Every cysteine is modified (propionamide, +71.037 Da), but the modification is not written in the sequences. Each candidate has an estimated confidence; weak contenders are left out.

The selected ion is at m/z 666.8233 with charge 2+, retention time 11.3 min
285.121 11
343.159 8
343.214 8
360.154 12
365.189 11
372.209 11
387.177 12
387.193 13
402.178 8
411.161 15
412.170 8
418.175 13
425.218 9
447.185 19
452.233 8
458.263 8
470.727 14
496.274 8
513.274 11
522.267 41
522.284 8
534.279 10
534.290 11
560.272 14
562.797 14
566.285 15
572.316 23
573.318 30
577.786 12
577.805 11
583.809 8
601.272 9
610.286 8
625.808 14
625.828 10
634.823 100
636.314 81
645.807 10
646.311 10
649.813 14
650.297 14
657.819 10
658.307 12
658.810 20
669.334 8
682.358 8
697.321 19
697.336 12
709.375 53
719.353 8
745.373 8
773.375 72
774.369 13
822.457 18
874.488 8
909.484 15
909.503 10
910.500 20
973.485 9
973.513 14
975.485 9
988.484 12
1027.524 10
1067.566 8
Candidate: GGSSASLHNSLM[+15.9949]R (confidence 99%)
Calculated monoisotopic mass: 1331.6252 Da | Intensity explained: 50% | Protein: Sodium/potassium/calcium exchanger 2 (SLC24A2, Q9UI40) | Location: 331-343 | Organism: Homo sapiens | Residues the ladder does not order: G1-S3, S4-A5, S10-R13
Fragment assignments:
522.267	y4
636.314	y5
773.375	y6
387.193	y6(2+)
973.485	y8
566.285	y10(2+)
360.154	b5
447.185	b6
560.272	b7
697.321	b8
572.316	y5-CH4SO
709.375	y6-CH4SO
822.457	y7-CH4SO
1067.566	y10-CH4SO
669.334	a8
634.823	precursor-CH4SO(2+)
657.819	precursor-H2O(2+)
658.307	precursor-NH3(2+)

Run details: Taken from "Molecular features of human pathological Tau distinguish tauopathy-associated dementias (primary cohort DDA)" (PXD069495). Material from Homo sapiens was analysed. The sample: material: cerebral cortex; clinical group: Alzheimer disease; extract: sarkosyl-insoluble fraction. Cleavage enzyme: trypsin. Which instrument? timsTOF Pro.